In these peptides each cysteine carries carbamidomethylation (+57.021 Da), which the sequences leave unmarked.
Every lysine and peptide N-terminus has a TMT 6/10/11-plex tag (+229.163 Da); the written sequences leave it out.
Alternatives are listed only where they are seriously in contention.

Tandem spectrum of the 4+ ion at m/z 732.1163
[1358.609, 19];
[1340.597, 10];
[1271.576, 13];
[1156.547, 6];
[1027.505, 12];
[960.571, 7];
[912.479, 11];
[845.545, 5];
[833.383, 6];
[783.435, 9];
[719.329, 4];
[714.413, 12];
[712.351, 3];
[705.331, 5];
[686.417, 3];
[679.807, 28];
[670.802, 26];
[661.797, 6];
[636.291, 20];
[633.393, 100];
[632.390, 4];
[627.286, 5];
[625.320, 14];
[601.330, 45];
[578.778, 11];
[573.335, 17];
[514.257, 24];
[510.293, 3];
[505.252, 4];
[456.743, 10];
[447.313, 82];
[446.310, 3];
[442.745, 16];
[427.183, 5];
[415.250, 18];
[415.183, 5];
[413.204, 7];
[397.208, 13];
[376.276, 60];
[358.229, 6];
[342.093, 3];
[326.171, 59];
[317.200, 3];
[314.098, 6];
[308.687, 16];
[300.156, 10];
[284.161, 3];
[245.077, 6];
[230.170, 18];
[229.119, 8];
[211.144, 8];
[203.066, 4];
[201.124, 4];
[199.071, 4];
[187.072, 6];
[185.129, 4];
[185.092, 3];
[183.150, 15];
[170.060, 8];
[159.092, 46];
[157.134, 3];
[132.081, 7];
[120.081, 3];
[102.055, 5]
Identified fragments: 376.276: y1+ +K; 447.313: y2+ +A; 633.393: y3+ +W; 317.200: y3++; 845.545: y5+ +LV; 960.571: y6+ +D; 358.229: b2+ +GA; 415.250: b3+ +G; 601.330: b4+ +W; 714.413: b5+ +L; 308.687: y3-NH3++; 783.435: b6-H3PO4+; 912.479: b7-H3PO4+; 1027.505: b8-H3PO4+; 1156.547: b9-H3PO4+; 1271.576: b10-H3PO4+; 1358.609: b11-H3PO4+; 573.335: a4+; 686.417: a5+; 157.134: int(AL-CO); 183.150: int(PL-CO); 185.092: int(SP); 185.129: int(AL); 187.072: int(DA); 201.124: int(LD-CO); 203.066: int(DS); 211.144: int(PL); 229.119: int(LD); 245.077: int(ED); 300.156: int(LDA); 326.171: int(PLD); 397.208: int(PLDA); 413.204: int(DSPL); 415.183: int(DALD); 510.293: int(PLDAL); 625.320: int(PLDALD); 102.055: immonium E; 159.092: immonium W; 230.170: cleaved tag
Likeliest peptide: GAGWLS(ph)EDEDSPLDALDLVWAK
Estimated confidence: 0.99
Modified residues: phosphorylation on S6; Monoisotopic mass: 2924.4251 Da; Precursor error: +3.8 ppm; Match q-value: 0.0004; Protein match: Peregrin (Brpf1, B2RRD7); Measured neutral mass: 2924.436 Da

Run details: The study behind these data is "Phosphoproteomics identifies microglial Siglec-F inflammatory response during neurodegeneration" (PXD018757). Species sampled: Mus musculus. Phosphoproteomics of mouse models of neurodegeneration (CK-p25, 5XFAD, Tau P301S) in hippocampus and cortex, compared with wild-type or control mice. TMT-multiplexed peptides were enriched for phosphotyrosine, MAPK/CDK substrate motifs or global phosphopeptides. Experimental condition: method: TMT labelled, phosphopeptide enrichment, LC-MS/MS. Enzyme used for proteolysis: trypsin. Peptide fragmentation: HCD.